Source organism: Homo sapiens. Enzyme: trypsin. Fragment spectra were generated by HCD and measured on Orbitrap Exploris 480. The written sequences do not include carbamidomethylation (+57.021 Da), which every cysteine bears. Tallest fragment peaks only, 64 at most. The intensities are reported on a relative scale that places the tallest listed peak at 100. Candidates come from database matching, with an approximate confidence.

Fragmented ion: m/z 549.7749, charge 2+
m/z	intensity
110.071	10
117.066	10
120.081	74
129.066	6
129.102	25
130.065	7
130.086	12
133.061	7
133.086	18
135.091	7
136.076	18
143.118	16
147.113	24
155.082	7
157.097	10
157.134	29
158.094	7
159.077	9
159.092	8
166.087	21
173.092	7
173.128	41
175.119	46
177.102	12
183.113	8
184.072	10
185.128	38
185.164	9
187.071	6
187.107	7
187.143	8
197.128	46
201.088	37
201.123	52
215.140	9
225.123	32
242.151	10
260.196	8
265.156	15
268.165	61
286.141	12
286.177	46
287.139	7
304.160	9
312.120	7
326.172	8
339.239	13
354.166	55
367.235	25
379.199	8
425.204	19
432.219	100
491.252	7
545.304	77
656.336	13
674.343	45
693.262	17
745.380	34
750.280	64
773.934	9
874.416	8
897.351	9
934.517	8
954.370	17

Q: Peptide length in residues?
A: 10 amino acid residues.

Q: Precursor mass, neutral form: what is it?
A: With 1.00728 as the proton mass, (m/z − 1.00728) × 2 = 1097.535 Da.

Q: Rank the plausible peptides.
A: (-17.03)-QLEAELGAER [99%]

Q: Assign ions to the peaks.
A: {"175.12": "y1", "304.16": "y2", "432.22": "y4", "545.30": "y5", "674.34": "y6", "745.38": "y7", "874.42": "y8", "225.12": "b2", "354.17": "b3", "425.20": "b4", "158.09": "y1-NH3", "287.14": "y2-NH3", "656.34": "y6-H2O", "197.13": "a2", "326.17": "a3", "242.15": "int LGA"}

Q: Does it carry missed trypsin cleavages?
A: It has none.